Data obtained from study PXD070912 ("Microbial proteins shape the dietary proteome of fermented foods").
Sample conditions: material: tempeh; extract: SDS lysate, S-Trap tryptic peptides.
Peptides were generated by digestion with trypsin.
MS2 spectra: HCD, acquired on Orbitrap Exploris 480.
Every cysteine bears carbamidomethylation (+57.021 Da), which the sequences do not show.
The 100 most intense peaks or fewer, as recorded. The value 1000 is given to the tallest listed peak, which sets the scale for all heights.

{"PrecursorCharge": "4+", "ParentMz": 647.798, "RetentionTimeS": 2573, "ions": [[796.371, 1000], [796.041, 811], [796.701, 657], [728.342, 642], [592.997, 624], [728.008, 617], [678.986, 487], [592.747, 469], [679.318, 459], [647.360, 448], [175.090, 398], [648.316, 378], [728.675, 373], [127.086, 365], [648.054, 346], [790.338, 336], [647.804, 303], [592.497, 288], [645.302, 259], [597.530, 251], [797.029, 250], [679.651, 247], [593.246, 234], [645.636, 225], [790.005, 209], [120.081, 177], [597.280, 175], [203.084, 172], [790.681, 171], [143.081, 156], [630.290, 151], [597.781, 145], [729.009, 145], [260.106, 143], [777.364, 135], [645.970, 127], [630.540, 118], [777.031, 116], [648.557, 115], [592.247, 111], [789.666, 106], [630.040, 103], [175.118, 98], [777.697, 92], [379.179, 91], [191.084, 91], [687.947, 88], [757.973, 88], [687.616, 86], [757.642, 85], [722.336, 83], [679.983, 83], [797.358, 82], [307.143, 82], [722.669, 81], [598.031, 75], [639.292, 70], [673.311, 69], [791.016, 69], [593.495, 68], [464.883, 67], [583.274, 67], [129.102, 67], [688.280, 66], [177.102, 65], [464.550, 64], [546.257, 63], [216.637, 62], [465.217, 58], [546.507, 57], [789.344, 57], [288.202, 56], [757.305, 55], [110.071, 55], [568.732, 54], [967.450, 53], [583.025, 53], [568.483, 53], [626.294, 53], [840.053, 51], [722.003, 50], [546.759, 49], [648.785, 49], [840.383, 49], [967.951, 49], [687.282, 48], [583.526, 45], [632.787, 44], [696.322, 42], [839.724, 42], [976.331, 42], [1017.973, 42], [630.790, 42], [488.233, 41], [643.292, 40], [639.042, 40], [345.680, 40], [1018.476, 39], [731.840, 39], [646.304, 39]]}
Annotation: imm F 120.081, a2 175.090, y1 175.118, b2 203.084, y3++ 216.637, b3 260.106, y5++ 345.680, y11+++ 488.233, y19++++ 583.025, y19++++ 13C 583.274, y19++++ 13C2 583.526, y20++++ 597.280, y20++++ 13C 597.530, y20++++ 13C2 597.781, y20++++ 13C3 598.031, y15+++ 626.294, y21++++ 630.040, y21++++ 13C 630.290, y21++++ 13C2 630.540, y21++++ 13C3 630.790, prec-H2O++++ 643.292, y16+++ 645.302, y16+++ 13C 645.636, y16+++ 13C2 645.970, y16+++ 13C3 646.304, y17+++ 678.986, y17+++ 13C 679.318, y17+++ 13C2 679.651, y17+++ 13C3 679.983, y18+++ 728.008, y18+++ 13C 728.342, y18+++ 13C2 728.675, y18+++ 13C3 729.009, y11++ 731.840, y19+++ 777.031, y19+++ 13C 777.364, y19+++ 13C2 777.697, y20+++ 796.041, y20+++ 13C 796.371, y20+++ 13C2 796.701, y20+++ 13C3 797.029, y21+++ 839.724, y21+++ 13C 840.053, y21+++ 13C2 840.383, y16++ 967.450, y16++ 13C 967.951, y17++ 1017.973, y17++ 13C 1018.476
Putative IDs:
1. AMGFFTGGNKDQTREEEEETRR, near certain
PTMs: none
Share of listed intensity explained: 58%
Bond coverage: 11 of 21
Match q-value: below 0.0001
Neutral mass: 2587.163 Da